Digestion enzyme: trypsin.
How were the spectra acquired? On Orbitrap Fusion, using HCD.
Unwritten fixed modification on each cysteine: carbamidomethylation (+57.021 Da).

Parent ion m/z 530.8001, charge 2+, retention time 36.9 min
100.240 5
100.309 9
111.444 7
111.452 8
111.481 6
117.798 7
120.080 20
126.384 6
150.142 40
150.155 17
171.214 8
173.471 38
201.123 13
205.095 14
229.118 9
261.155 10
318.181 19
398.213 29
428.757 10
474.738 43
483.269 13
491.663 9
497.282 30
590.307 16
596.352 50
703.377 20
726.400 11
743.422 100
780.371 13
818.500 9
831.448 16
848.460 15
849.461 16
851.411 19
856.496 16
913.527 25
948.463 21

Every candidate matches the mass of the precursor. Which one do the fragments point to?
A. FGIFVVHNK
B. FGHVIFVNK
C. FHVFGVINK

The answer is A. Looking at matched b and y ions, we get 10 for A, 5 for B and 2 for C.

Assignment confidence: 99%
What each peak is:
m/z 261.155: y2 +NK
m/z 398.213: y3 +H
m/z 497.282: y4 +V
m/z 596.352: y5 +V
m/z 743.422: y6 +F
m/z 856.496: y7 +I
m/z 428.757: y7^2
m/z 913.527: y8 +G
m/z 205.095: b2 +FG
m/z 318.181: b3 +I
m/z 726.400: y6-NH3
m/z 483.269: FVVH internal
m/z 120.080: imm(F)